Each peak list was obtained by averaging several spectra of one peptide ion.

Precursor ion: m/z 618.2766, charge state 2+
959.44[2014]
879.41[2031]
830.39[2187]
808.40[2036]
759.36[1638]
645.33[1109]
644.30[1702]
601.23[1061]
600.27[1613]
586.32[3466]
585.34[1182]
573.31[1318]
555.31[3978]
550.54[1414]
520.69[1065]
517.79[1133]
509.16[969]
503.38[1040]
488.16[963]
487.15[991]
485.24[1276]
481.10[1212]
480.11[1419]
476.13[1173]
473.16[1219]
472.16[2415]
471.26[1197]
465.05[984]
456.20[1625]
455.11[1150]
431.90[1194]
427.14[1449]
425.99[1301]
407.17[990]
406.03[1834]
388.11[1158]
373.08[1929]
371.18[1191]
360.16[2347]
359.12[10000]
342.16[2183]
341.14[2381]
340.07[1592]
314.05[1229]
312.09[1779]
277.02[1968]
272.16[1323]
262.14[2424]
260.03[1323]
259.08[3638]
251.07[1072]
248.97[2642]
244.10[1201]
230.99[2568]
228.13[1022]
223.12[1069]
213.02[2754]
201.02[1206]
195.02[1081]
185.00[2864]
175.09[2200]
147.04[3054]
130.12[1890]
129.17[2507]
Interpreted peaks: 147.04 is y(1) +K; 262.14 is y(2) +D; 359.12 is y(3) +P; 472.16 is y(4) +L; 573.31 is y(5) +T; 644.30 is y(6) +A; 759.36 is y(7) +D; 830.39 is y(8) +A; 959.44 is y(9) +E; 277.02 is b(2) +M[Oxidation]E; 406.03 is b(3) +E; 244.10 is y(2)-H2O; 341.14 is y(3)-H2O; 259.08 is b(2)-H2O; 388.11 is b(3)-H2O; 248.97 is a(2); 360.16 is y(3) M+1
ID: M[Oxidation]EEADATLPDK
How sure: very high
Mods: oxidation on M1 | Elemental formula: C50H82N12O22S | Theoretical neutral mass: 1234.5387 Da | Explained intensity: 38% | Backbone bonds with an ion: 9 of 10

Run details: Organism(s): Zea mays. Frag. method: HCD. Fragment masses are of low resolution, good to about 0.5 m/z.